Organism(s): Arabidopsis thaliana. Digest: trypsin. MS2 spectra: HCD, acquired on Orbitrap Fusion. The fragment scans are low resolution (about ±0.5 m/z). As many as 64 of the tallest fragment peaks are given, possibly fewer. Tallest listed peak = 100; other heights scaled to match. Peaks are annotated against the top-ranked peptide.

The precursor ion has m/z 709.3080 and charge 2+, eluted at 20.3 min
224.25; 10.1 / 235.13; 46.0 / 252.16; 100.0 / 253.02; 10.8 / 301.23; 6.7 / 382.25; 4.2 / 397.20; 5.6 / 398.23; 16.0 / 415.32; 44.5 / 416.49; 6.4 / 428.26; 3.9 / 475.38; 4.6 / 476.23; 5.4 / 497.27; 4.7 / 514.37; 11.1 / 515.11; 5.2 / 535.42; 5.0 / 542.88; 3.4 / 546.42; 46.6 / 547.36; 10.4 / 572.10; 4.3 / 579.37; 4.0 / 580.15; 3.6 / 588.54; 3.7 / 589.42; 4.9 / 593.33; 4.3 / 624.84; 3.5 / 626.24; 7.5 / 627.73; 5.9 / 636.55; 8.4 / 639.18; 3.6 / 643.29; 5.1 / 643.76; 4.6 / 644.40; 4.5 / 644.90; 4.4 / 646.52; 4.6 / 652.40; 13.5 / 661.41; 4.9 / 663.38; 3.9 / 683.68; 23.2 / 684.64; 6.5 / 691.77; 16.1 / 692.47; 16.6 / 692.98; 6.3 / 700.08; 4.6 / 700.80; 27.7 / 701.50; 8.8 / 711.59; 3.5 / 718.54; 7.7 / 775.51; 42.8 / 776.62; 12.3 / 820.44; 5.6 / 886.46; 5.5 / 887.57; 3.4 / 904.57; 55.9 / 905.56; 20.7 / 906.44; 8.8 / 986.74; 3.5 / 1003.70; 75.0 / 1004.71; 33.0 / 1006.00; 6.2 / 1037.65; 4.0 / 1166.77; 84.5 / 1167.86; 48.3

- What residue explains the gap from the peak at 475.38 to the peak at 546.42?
  Observed 71.04, residue mass 71.04, matched to alanine (A).

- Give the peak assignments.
  y(4) 475.38, y(5) 546.42, y(6) 661.41, y(7) 718.54, y(8) 775.51, y(9) 904.57, y(10) 1003.70, y(11) 1166.77, y(12)^2 652.40, b(2) 252.16, b(3) 415.32, b(4) 514.37, y(9)-H2O 886.46, b(3)-NH3 398.23, a(2) 224.25, precursor-H2O^2 700.80, b(3) 13C 416.49, y(5) 13C 547.36, y(8) 13C 776.62, y(9) 13C 905.56, y(10) 13C 1004.71, y(11) 13C 1167.86

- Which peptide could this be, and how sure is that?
  NHYVEGGDAGNRE
Probability correct: 0.99

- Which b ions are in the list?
  b2, b3 and b4.

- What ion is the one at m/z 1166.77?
  At m/z 1166.77: y(11), corresponding to the last 11 residues (YVEGGDAGNRE), charge 1+.

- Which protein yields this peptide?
  Large ribosomal subunit protein uL30y (RPL7B, P60040), residues 219 to 231; the same sequence is also encoded elsewhere (other genes: 3).

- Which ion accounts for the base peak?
  The ion b(2) accounts for m/z 252.16: the first 2 residues (NH), charge 1+.